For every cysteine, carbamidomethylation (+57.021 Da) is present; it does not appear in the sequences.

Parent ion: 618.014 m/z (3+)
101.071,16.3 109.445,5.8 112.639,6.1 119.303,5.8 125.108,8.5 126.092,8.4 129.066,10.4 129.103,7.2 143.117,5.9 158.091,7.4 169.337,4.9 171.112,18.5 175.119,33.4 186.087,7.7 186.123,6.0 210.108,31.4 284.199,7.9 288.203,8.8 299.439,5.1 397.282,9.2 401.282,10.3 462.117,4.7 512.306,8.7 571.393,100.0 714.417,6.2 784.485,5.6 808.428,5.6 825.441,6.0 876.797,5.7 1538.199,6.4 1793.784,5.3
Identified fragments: 175.119 = y1 +R | 288.203 = y2 +L | 401.282 = y3 +L | 571.393 = y5 +GL | 171.112 = b1 +[Acetyl]-K | 284.199 = b2 +L | 397.282 = b3 +L | 512.306 = b4 +D | 825.441 = b7 +QGQ | 158.091 = y1-NH3 | 808.428 = b7-NH3 | 143.117 = a1 | 129.066 = int AG | 186.087 = int QG | 101.071 = Imm-Q
Best match: [Acetyl]-KLLDQGQAGDNVGLLLR
Probability correct: 0.90
Elemental formula: C80H138N24O26
Bonds covered: 9 of 16
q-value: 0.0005
Protein: Elongation factor Tu (tuf1, Q0K5Z9)
Observed mass: 1851.020 Da

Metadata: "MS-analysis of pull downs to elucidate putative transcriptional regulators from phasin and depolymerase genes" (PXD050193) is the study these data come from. This one is from Cupriavidus necator H16. The peptides come from proteins digested with trypsin. Instrument | Q Exactive HF. These are deconvoluted peaks, so an ion of higher charge, the precursor included, can appear at its 1+ m/z.